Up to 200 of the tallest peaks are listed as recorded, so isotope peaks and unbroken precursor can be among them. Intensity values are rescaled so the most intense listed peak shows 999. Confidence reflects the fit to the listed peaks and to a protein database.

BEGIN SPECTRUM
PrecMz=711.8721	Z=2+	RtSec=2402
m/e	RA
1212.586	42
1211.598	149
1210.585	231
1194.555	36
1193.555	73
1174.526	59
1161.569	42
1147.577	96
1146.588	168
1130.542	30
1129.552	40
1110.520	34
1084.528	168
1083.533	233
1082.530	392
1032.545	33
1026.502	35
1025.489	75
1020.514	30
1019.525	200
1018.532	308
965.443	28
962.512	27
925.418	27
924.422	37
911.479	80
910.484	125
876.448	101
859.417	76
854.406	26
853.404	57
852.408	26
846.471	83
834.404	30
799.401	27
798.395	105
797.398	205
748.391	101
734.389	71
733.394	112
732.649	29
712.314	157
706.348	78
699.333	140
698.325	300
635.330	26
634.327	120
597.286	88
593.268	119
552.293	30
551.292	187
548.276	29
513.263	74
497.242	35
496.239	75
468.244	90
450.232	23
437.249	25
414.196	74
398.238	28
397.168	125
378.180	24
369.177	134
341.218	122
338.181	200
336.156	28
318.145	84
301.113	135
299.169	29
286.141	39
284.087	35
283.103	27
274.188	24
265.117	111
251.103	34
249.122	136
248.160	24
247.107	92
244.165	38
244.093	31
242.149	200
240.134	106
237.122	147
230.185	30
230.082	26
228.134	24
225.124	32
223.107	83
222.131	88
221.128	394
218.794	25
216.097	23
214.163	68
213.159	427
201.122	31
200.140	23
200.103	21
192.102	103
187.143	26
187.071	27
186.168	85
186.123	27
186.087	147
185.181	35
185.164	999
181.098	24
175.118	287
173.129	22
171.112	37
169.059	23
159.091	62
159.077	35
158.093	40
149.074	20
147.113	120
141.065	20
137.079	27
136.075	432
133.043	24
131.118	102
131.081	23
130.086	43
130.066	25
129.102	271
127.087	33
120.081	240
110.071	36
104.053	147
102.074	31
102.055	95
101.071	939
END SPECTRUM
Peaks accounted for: 175.118 (y1 +R), 338.181 (y2 +Y), 437.249 (y3 +V), 551.292 (y4 +N), 698.325 (y5 +M(+15.99)), 797.398 (y6 +V), 910.484 (y7 +L), 1082.530 (y9 +GD), 1210.585 (y10 +Q), 213.159 (b2 +VL), 341.218 (b3 +Q), 398.238 (b4 +G), 513.263 (b5 +D), 158.093 (y1-17), 634.327 (y5-64), 733.394 (y6-64), 1018.532 (y9-64), 1146.588 (y10-64), 1193.555 (y10-17), 597.286 (y10-17^2), 496.239 (b5-17), 185.164 (a2), 186.087 (int. QG), 242.149 (int. LQ), 286.141 (int. GDL), 299.169 (int. LQG), 301.113 (int. QGD), 414.196 (int. LQGD), 101.071 (immonium Q), 104.053 (immonium M), 136.075 (immonium Y), 102.074 (immonium Q+i), 137.079 (immonium Y+i), 214.163 (b2+i), 497.242 (b5-17+i), 552.293 (y4+i), 635.330 (y5-64+i), 699.333 (y5+i), 798.395 (y6+i), 799.401 (y6+2i), 1083.533 (y9+i), 1084.528 (y9+2i), 1194.555 (y10-17+i), 1211.598 (y10+i)
Call: VLQGDLVM(+15.99)NVYR
Estimated confidence: secure, 99%
Modifications: oxidation on M8
Calculated mass: 1421.7337 Da
Matched intensity: 58%
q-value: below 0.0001
Species: Homo sapiens
Order not shown by the fragments: V1-L2

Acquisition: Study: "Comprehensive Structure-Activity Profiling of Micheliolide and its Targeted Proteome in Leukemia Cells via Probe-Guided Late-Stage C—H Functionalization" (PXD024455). This one is from Homo sapiens. Sample details: strain: M9-ENL1; material: cell lysate; extract: neutravidin pull-down with biotinylated micheliolide probe. Digestion of the proteins employed trypsin. Acquisition: HCD on Q Exactive Plus.